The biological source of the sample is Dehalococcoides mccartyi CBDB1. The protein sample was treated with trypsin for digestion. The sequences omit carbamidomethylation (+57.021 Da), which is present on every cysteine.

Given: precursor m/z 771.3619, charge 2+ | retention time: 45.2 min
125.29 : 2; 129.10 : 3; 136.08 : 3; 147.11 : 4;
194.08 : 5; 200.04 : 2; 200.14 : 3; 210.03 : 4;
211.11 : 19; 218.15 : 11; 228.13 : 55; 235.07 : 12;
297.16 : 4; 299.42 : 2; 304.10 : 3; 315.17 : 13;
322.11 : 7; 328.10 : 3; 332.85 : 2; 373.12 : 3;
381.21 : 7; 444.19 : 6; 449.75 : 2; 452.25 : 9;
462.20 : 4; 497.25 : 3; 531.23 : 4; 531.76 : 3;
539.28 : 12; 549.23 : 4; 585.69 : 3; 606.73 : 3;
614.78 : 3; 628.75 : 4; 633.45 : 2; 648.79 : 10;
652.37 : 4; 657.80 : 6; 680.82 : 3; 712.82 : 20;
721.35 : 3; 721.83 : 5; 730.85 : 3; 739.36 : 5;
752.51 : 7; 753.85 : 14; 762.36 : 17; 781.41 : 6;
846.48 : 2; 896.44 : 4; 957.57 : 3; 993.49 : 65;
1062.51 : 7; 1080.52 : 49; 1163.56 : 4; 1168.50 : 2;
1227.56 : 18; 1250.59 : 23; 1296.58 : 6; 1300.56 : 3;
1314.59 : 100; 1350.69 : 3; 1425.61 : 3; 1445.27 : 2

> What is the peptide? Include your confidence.
VQSM[+15.9949]SPDELSAYAK (99%)

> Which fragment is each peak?
y1-H2O 129.10, imm. Y 136.08, y1 147.11, a2 200.14, b2-NH3 211.11, y2 218.15, b2 228.13, internal SM[+15.9949] 235.07, b3-H2O 297.16, internal SM[+15.9949]S-H2O 304.10, b3 315.17, internal SM[+15.9949]S 322.11, y3 381.21, b4-H2O 444.19, y4 452.25, b4 462.20, y9++ 497.25, b5-H2O 531.23, y10-H2O++ 531.76, y5 539.28, b5 549.23, y12-H2O++ 648.79, y6 652.37, y12++ 657.80, y13-H2O++ 712.82, y13++ 721.83, precursor-CH4SO++ 739.36, precursor-H2O++ 762.36, y7 781.41, y8 896.44, y9 993.49, y10-H2O 1062.51, y10 1080.52, y11-CH4SO 1163.56, y11 1227.56, y12-CH4SO 1250.59, y12-H2O 1296.58, y12 1314.59, y13-NH3 1425.61

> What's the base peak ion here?
The peak at m/z 1314.59 is assigned to y12, which represents the last 12 residues (SMSPDELSAYAK), charge 1+.